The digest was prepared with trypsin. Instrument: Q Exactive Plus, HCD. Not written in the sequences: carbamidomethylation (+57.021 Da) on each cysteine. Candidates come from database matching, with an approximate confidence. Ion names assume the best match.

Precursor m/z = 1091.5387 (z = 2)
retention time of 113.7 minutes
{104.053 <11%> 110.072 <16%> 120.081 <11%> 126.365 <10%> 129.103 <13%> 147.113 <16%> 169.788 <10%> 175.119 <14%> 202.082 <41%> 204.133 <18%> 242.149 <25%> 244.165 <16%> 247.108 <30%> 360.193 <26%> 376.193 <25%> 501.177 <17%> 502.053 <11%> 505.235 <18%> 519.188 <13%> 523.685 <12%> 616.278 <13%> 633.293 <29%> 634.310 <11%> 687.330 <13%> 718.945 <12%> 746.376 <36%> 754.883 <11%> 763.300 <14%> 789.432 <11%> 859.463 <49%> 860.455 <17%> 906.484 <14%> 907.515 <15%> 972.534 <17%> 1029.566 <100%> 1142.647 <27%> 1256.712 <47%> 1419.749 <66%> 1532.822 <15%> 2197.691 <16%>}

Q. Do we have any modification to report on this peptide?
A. No reportable modification.

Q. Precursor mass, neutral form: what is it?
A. Take the m/z, subtract 1.00728, multiply what remains by 2, and you get 2181.063 Da.

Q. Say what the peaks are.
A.
| m/z | ion |
|---|---|
| 175.119 | y1 +R |
| 376.193 | y3 +NS |
| 505.235 | y4 +E |
| 633.293 | y5 +Q |
| 746.376 | y6 +L |
| 859.463 | y7 +L |
| 972.534 | y8 +L |
| 1029.566 | y9 +G |
| 1142.647 | y10 +L |
| 1419.749 | y12 +YN |
| 1532.822 | y13 +L |
| 202.082 | b2 +SN |
| 519.188 | b5 +MAD |
| 763.300 | b7 +ML |
| 501.177 | b5-H2O |
| 242.149 | LQ internal |
| 104.053 | imm(M) |

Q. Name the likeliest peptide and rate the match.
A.
#1 SNMADMLYNLGLLLQENSR, very strong, 99%